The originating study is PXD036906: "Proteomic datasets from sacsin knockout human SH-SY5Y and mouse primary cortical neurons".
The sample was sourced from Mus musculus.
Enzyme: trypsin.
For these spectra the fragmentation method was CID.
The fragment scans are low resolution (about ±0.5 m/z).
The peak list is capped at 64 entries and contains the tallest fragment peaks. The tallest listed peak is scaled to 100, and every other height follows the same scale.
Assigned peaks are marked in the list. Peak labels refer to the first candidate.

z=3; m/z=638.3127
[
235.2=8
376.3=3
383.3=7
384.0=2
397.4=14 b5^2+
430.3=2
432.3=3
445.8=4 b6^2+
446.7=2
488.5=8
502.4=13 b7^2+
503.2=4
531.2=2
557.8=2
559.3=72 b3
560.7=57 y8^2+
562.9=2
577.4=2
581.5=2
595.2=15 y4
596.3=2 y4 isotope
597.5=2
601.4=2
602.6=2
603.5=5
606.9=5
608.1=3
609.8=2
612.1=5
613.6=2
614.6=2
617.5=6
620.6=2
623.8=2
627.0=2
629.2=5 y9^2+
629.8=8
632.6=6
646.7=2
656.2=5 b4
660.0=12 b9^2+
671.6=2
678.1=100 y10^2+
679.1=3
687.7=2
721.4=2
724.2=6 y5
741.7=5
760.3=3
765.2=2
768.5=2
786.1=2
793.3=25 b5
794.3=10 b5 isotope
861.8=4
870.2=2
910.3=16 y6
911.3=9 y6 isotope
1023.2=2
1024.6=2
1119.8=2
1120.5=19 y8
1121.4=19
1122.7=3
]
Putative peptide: [TMT6plex]-EAEPHPLWEYPC[Carbamidomethyl]R, probability 0.99
Chemical formula: C84[13C]4H126N21[15N]O24S
Calculated monoisotopic mass: 1911.9141 Da
Error: +1.2 ppm
Order not fixed by the main ion series: E1-E3, Y10-R13